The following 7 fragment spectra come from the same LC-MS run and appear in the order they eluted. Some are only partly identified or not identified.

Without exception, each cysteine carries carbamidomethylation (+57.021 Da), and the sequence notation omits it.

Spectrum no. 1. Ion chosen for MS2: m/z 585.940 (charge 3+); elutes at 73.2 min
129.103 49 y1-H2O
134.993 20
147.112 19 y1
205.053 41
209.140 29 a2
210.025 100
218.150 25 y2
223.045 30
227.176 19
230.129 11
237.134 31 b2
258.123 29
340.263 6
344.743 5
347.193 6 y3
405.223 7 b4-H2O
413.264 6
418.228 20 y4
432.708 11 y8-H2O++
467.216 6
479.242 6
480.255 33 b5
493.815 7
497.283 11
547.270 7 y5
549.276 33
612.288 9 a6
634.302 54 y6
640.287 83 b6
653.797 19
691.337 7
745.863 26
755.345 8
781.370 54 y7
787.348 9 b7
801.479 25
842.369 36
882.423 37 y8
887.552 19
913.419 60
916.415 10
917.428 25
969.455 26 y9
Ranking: {"HVSVGCFSTFSEAEAK": 0.99}
Monoisotopic mass: 1754.7934 Da
Organism: Caenorhabditis elegans
Order not fixed by the main ion series: H1-V2, S3-G5

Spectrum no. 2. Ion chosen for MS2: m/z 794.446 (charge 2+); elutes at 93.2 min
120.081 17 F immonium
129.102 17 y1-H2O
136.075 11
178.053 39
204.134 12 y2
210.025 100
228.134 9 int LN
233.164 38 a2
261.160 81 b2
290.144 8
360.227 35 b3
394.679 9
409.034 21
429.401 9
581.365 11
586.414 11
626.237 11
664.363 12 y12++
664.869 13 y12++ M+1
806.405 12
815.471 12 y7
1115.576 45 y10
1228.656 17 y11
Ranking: {"FLVLNADNDRIIGK": 0.90}
Monoisotopic mass: 1586.8780 Da
Organism: Caenorhabditis elegans
Order not fixed by the main ion series: F1-L2, N5-D7, N8-I12, G13-K14

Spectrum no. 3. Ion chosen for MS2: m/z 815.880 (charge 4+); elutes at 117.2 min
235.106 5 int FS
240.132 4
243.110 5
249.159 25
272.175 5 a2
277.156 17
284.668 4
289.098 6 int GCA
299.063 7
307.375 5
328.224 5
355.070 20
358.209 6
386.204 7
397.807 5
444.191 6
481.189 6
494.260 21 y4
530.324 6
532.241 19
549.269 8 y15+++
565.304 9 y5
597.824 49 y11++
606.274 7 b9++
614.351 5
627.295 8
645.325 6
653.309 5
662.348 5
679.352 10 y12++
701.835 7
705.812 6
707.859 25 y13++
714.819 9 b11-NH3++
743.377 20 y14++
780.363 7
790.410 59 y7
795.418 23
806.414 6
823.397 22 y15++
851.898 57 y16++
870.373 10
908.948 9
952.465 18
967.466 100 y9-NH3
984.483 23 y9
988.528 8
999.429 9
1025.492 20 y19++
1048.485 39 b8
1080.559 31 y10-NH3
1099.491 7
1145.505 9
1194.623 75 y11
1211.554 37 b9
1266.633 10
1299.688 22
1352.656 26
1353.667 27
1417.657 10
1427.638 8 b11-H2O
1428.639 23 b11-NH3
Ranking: {"WIREEYGNYFSIGCAGYPLGHPQAPSYK": 0.90}
Monoisotopic mass: 3259.5186 Da
Organism: Caenorhabditis elegans
Order not fixed by the main ion series: W1-N8, F10-I12, P18-L19, G20-H21, P22-Q23, P25-K28

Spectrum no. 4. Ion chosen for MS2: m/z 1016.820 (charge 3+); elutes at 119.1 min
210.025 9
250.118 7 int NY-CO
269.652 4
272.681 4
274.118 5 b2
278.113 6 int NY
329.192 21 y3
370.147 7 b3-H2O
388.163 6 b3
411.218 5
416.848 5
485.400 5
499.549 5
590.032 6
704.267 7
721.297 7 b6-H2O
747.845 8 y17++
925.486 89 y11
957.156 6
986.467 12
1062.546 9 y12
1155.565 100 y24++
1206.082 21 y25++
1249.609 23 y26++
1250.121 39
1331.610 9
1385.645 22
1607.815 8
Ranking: {"WSNYSTPIESLYLCGSGAHPGGGVTGAPGR": 0.90}
Monoisotopic mass: 3047.4196 Da
Organism: Caenorhabditis elegans
Order not fixed by the main ion series: W1-S2, P7-L13, C14-A18, P20-A27, P28-R30

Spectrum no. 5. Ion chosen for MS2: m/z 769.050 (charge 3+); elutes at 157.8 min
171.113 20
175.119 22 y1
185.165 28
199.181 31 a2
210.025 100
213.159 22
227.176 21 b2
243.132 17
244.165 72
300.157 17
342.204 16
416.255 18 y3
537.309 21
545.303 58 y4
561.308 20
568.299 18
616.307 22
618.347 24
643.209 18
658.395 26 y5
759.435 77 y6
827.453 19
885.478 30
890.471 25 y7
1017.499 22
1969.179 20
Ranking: {"LIEMINETNLDEMTLEQLR": 0.90}
Monoisotopic mass: 2304.1341 Da
Organism: Caenorhabditis elegans
Order not fixed by the main ion series: E3-E12, Q17-L18

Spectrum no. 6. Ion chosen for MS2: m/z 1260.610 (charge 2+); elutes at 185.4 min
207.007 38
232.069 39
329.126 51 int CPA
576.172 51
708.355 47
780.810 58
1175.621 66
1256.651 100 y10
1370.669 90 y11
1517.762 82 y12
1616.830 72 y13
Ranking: {"IM[+15.9949]DCPASLVFNPTILVCDWPR": 0.60}

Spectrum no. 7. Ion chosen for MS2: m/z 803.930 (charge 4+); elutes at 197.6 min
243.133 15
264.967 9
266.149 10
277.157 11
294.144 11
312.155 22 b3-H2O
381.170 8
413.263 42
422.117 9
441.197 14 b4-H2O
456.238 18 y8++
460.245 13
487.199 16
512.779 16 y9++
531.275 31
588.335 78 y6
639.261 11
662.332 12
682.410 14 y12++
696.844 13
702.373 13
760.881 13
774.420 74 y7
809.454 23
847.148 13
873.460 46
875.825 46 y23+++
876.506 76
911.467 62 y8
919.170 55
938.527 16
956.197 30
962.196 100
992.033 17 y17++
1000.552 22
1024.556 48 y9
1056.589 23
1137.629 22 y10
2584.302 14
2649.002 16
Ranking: {"ESIEESLSNLKVEYLDLLLIHWPGSSLK": 0.90}
Monoisotopic mass: 3211.7016 Da
Organism: Caenorhabditis elegans
Order not fixed by the main ion series: E1-E5, S6-K11, V12-D16, P23-K28

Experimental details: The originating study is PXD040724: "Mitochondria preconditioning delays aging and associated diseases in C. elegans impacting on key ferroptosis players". The sample material stems from Caenorhabditis elegans. Conditions of this sample: material: whole worms; extract: tryptic digest of worm lysate. Enzymatic digestion was performed using trypsin. Instrument used: Q Exactive.